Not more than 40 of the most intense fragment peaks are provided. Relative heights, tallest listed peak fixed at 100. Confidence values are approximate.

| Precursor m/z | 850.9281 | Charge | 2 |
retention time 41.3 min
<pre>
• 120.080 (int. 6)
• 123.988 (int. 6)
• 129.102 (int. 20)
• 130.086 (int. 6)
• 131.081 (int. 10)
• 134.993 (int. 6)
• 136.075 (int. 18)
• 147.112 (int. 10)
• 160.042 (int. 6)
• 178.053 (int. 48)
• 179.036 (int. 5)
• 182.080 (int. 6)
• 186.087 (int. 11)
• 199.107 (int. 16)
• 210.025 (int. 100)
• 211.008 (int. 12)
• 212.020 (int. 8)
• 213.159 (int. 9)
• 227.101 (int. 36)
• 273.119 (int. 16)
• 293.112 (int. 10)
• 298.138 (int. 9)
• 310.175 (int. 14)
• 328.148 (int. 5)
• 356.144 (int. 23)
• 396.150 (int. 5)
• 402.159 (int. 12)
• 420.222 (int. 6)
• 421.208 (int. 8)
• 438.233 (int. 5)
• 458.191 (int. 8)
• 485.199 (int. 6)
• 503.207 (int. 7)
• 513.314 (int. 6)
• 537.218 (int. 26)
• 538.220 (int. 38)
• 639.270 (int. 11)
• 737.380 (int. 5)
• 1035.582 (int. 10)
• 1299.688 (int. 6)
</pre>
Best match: (+57.02)-TNETYGKLEAVQYK
Probability correct: 70%
Runners-up: none
Explained peaks:
* 129.102 = y1-H2O
* 136.075 = imm(Y)
* 273.119 = b2
* 310.175 = y2
* 402.159 = b3
* 131.081 = a1
* 147.112 = y1
* 1035.582 = y9
* 421.208 = y3-NH3
* 503.207 = b4
* 420.222 = y3-H2O
* 485.199 = b4-H2O
* 1299.688 = y11
* 130.086 = y1-NH3
* 737.380 = y6
* 438.233 = y3

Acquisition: Organism of origin: Homo sapiens. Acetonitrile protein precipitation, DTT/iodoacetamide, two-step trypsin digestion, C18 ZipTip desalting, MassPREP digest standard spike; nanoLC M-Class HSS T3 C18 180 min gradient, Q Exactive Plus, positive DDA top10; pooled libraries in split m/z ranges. Proteins were digested with trypsin. Mass spectrometer Q Exactive Plus, fragmentation HCD.